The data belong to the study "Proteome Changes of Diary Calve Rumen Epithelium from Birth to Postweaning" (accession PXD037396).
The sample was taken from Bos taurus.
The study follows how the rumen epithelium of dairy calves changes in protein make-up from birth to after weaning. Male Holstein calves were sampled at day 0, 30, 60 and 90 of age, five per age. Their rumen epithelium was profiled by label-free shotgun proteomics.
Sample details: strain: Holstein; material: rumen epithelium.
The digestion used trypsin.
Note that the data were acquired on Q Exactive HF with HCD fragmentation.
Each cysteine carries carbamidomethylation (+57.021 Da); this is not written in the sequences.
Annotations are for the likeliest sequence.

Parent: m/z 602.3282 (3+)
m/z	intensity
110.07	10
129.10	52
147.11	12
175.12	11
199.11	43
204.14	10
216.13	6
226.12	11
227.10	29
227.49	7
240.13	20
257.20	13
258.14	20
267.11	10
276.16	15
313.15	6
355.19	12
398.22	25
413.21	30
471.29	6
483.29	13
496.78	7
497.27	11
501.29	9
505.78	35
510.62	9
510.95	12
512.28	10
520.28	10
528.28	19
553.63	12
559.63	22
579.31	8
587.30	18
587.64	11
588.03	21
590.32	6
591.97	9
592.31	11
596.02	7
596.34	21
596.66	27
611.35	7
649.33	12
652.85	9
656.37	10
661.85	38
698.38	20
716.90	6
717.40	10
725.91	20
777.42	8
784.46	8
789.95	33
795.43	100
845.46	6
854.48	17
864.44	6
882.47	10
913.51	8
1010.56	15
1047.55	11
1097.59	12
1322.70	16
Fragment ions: 795.43: b7 | 129.10: y1-18 | 199.11: a2 | 661.85: y12(2+) | 505.78: b9(2+) | 789.95: y14(2+) | 413.21: y3 | 227.10: b2 | 596.66: prec-17(3+) | 398.22: b7(2+) | 596.34: prec-18(3+) | 258.14: y2-18 | 725.91: y13(2+) | 698.38: y6 | 528.28: internal-PQSSK | 854.48: y15(2+) | 1322.70: y12 | 276.16: y2 | 1010.56: b9 | 483.29: b4 | 257.20: internal-KK | 1097.59: y10 | 649.33: internal-PSVVHE | 147.11: y1 | 355.19: b3 | 497.27: b9-17(2+) | 226.12: internal-PQ | 512.28: y4 | 267.11: internal-HE | 520.28: internal-PSVVH | 882.47: b8 | 110.07: imm(H) | 717.40: y13-18(2+) iso1 | 652.85: y12-18(2+) | 777.42: b7-18 | 611.35: y5 | 496.78: b9-18(2+) | 216.13: internal-SK | 313.15: internal-PQS | 716.90: y13-18(2+) | 845.46: y15-18(2+)
Candidate sequences:
  PEKKPQSSKPSVVHEK	90%
Modified residues: none; Neutral mass: 1803.963 Da